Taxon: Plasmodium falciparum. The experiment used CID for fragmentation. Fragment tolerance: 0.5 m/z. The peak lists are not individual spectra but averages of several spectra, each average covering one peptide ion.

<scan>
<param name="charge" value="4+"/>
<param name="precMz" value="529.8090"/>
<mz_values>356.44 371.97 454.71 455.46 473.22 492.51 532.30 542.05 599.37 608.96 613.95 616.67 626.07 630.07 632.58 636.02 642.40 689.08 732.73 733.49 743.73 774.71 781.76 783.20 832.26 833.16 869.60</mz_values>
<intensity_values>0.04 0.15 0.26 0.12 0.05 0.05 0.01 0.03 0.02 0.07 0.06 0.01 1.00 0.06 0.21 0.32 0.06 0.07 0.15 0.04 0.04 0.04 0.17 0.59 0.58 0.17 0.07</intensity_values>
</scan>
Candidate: IKIVTSLNKIPS(+79.97)PLKEQK (very high, 98%)
Mods: phosphorylation on S12
Chemical formula: C93H167N24O29P
Calculated mass: 2115.2068 Da
Bonds covered: 8 of 17
Interpreted peaks: y4 532.30; y6(2+) 371.97; y7(2+) 455.46; y12(3+) 492.51; y13(2+) 781.76; y14(2+) 832.26; y16(3+) 626.07; b6 642.40; b8 869.60; y11-98(2+) 632.58; y12-98(2+) 689.08; y13-98(2+) 732.73; y14-98(2+) 783.20; y17-98(3+) 636.02; y11(3+) or y8-98(2+) 454.71